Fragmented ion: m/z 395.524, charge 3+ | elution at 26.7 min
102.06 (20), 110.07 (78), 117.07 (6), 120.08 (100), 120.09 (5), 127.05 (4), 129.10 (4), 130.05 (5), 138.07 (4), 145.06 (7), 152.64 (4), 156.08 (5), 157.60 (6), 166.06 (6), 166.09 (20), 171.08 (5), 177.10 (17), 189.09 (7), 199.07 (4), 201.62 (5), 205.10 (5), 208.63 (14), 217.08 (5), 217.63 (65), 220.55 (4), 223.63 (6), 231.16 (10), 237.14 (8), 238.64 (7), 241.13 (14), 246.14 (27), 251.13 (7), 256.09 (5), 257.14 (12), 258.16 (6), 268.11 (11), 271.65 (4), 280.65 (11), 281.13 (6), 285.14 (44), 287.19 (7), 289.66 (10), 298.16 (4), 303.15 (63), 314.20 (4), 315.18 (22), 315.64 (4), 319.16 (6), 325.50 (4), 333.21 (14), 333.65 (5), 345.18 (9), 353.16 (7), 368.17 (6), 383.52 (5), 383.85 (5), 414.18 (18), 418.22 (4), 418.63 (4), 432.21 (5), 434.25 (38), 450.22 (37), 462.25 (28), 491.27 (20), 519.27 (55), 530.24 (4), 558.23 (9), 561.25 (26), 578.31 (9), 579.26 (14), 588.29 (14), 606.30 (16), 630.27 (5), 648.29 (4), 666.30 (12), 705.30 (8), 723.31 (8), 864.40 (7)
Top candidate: TRGFGSEFHF (prob. 99%)
Modified residues: none; Molecular formula: C55H73N15O15; Monoisotopic mass: 1183.5411 Da; Share of listed intensity explained: 71%; Bond coverage: 8 of 9; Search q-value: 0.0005; Taxon: Acididesulfobacillus acetoxydans; Measured neutral mass: 1183.550 Da; Cleavage: one end was not made by the enzyme; Stretches of unproven order: T1-R2
Labelled peaks: y1 (166.09), y2 (303.15), y3 (450.22), y4 (579.26), y5 (666.30), y5(2+) (333.65), y6 (723.31), b2 (258.16), b3 (315.18), b4 (462.25), b5 (519.27), b6 (606.30), b7(2+) (368.17), y2-H2O (285.14), y3-H2O (432.21), y4-H2O (561.25), y4-H2O(2+) (281.13), y5-H2O (648.29), y6-H2O (705.30), y6-H2O(2+) (353.16), b2-NH3 (241.13), b5-H2O(2+) (251.13), b6-H2O (588.29), b8-H2O (864.40), a3 (287.19), a4 (434.25), a5 (491.27), a6 (578.31), internal GS-CO (117.07), internal GS-H2O (127.05), internal GS (145.06), internal GF-CO (177.10), internal SE-CO (189.09), internal SE-H2O (199.07), internal GF (205.10), internal SE (217.08), internal EFH (414.18), internal RGFG (418.22), imm. E (102.06), imm. H (110.07), imm. F (120.08)

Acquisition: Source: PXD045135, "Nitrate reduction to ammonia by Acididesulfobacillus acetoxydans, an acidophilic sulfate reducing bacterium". The sample was obtained from Acididesulfobacillus acetoxydans. The enzyme used for digestion was trypsin. Peptides were fragmented with HCD and the spectra were recorded on Orbitrap Exploris 480.